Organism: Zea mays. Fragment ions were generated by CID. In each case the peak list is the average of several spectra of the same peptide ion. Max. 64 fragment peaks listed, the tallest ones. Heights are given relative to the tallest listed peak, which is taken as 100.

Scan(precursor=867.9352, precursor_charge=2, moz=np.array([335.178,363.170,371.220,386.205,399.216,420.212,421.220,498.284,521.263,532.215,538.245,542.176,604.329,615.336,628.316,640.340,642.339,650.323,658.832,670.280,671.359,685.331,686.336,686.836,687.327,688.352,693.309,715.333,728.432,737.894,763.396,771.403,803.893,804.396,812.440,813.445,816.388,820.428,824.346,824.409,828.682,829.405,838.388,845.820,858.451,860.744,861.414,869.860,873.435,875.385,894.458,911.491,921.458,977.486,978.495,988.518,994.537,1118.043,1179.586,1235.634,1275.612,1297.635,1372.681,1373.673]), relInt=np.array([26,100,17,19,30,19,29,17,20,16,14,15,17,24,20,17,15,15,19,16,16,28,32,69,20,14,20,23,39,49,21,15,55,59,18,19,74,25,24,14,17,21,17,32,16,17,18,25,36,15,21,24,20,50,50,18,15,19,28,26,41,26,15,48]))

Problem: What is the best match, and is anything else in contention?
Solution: GAPHPPQLLMGDTWSK
Estimated probability: 99%

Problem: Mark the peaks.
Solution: {"335.178": "a4", "363.170": "b4", "420.212": "y3", "521.263": "y4", "640.340": "internal PQLLMG", "685.331": "b7", "686.836": "y12 2+", "687.327": "y12 2+ 13C", "693.309": "y6", "803.893": "y14 2+", "804.396": "y14 2+ 13C", "824.346": "y7", "894.458": "b9-NH3", "911.491": "b9", "1275.612": "y11", "1372.681": "y12"}

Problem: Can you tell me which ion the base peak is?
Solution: m/z 363.170, ion b4, the first 4 residues (GAPH), charge 1+.

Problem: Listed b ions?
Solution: b4, b7 and b9.

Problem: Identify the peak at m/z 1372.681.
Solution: Ion: y12. m/z: 1372.681. Corresponds to the last 12 residues (PPQLLMGDTWSK), charge 1+.